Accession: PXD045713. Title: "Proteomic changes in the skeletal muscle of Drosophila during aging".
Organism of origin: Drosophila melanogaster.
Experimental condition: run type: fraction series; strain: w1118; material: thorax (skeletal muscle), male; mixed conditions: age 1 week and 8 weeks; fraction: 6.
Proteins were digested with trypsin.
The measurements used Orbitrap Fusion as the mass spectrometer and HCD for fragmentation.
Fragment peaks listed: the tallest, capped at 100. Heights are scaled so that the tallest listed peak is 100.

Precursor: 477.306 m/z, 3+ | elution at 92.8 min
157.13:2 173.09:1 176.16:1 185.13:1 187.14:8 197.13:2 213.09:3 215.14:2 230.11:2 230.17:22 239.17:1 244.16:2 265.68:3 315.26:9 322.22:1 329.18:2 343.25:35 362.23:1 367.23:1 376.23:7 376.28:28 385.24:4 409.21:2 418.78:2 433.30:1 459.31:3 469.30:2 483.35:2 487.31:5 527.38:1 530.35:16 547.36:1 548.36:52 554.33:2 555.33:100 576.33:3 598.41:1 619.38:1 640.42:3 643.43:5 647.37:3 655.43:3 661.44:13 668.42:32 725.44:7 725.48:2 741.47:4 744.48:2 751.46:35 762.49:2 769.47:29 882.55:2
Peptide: (+229.16)-LPDITLATK(+229.16)
P(correct): 99%
Lower-ranked matches: none close
Monoisotopic mass: 1428.8958 Da | Explained intensity: 88% | Backbone bonds with an ion: 7 of 8 | Protein match: Titin (sls, Q9I7U4) | Position in protein: 17192-17200 | Observed mass: 1428.896 Da
Matched peaks:
internal LA-CO 157.13
internal AT 173.09
internal LA 185.13
internal IT-CO 187.14
internal IT-H2O 197.13
internal PD 213.09
internal IT 215.14
tag ion 230.17
y2++ 239.17
y3-H2O++ 265.68
a1 315.26
y4-H2O++ 322.22
b1 343.25
y1 376.28
y2-H2O 459.31
y3-H2O 530.35
y3 548.36
b3 555.33
a4 640.42
y4-H2O 643.43
y4 661.44
b4 668.42
a5 741.47
y5-H2O 744.48
b5-H2O 751.46
y5 762.49
b5 769.47
b6 882.55